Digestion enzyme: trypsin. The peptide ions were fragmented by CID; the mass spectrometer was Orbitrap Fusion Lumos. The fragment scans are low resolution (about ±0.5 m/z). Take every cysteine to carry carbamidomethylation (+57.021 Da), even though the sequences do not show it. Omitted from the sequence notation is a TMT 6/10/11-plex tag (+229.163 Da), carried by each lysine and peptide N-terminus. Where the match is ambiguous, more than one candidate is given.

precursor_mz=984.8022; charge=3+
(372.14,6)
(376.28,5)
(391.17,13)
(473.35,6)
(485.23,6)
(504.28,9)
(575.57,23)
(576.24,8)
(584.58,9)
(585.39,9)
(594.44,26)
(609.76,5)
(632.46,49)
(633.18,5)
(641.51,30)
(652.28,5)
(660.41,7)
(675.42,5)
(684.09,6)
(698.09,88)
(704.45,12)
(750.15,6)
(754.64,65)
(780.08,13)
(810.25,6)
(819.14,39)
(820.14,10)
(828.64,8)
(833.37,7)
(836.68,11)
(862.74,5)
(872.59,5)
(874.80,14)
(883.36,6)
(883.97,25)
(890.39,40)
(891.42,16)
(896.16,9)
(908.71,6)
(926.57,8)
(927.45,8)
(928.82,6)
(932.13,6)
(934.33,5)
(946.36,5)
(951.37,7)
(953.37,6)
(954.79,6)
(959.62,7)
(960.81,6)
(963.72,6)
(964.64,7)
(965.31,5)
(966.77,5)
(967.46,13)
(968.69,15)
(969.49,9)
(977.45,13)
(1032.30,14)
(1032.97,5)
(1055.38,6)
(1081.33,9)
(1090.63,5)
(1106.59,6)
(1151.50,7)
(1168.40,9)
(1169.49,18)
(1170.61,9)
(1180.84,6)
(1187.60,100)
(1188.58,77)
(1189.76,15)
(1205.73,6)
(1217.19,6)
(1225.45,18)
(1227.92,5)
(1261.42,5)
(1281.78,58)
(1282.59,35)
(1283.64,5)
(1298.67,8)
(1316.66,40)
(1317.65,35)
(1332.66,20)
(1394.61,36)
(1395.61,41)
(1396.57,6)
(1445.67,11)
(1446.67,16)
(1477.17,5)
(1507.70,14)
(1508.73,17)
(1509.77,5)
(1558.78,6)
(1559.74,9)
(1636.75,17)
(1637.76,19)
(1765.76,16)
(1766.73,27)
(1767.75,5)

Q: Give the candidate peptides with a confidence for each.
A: DWECM(ox)NSLLLEEPLSGEEALTDR
How sure: confident
Alternatives: none found

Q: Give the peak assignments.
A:
391.17: y3 +TDR
504.28: y4 +L
704.45: y6 +EA
833.37: y7 +E
890.39: y8 +G
977.45: y9 +S
1090.63: y10 +L
1187.60: y11 +P
594.44: y11 2+
1316.66: y12 +E
1445.67: y13 +E
1558.78: y14 +L
780.08: y14 2+
836.68: y15 2+ +L
660.41: b3 +DWE
967.46: b5 +CM(ox)
1081.33: b6 +N
1168.40: b7 +S
641.51: b8 2+ +L
1394.61: b9 +L
698.09: b9 2+
1507.70: b10 +L
754.64: b10 2+
1636.75: b11 +E
819.14: b11 2+
1765.76: b12 +E
883.36: b12 2+
932.13: b13 2+ +P
1032.30: b15 2+ +LS
1225.45: b19 2+
1281.78: b20 2+ +L
1298.67: y12-H2O
927.45: y17-H2O 2+
1151.50: b7-NH3
632.46: a3
891.42: y8 isotope
1188.58: y11 isotope
1317.65: y12 isotope
1637.76: b11 isotope

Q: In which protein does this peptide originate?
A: Cohesin subunit SA-2 (STAG2, Q8N3U4), residues 494 to 516.

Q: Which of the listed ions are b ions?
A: b3, b5, b6, b7, b8, b9, b10, b11, b12, b13, b15, b19 and b20.

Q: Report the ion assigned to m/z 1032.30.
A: m/z 1032.30 is b15 2+: the first 15 residues (DWECMNSLLLEEPLS), charge 2+.